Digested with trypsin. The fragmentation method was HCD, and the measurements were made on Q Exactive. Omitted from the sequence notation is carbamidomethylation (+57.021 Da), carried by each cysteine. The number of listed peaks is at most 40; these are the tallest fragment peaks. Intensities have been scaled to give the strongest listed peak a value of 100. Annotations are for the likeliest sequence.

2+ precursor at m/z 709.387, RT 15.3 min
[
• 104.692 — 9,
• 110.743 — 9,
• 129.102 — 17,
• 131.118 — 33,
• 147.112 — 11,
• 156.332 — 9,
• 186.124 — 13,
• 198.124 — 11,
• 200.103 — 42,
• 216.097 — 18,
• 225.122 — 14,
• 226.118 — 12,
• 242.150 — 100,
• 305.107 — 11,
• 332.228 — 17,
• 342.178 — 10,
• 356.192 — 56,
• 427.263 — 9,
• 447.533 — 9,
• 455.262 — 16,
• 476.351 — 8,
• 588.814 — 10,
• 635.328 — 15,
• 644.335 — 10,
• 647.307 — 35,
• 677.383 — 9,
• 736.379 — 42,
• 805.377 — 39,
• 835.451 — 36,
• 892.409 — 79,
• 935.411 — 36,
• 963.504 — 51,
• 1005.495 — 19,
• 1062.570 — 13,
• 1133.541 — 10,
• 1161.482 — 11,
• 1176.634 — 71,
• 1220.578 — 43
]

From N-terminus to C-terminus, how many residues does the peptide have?
13 residues long.

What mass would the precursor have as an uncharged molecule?
Take the m/z, subtract 1.00728, multiply what remains by 2, and you get 1416.759 Da.

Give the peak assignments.
ion	m/z
y1 +K	147.11
y3 +GK	332.23
y6 +TSN(deam)	635.33
y7 +T	736.38
y8 +V	835.45
y9 +Q	963.50
y10 +V	1062.57
y11 +N	1176.63
y11²⁺	588.81
b2 +LQ	242.15
b3 +N	356.19
b4 +V	455.26
y1-H2O	129.10
y12-NH3²⁺	644.34
b2-NH3	225.12
a4	427.26
internal-GK	186.12
internal-QNV	342.18

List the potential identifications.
{"LQNVQVTTSN(deam)GKK": "probable, 95%"}

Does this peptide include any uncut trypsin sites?
No cut occurred after K12, so the count is 1.

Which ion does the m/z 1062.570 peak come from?
The ion y10 gives the peak at m/z 1062.570; it corresponds to the last 10 residues (VQVTTSNGKK), charge 1+.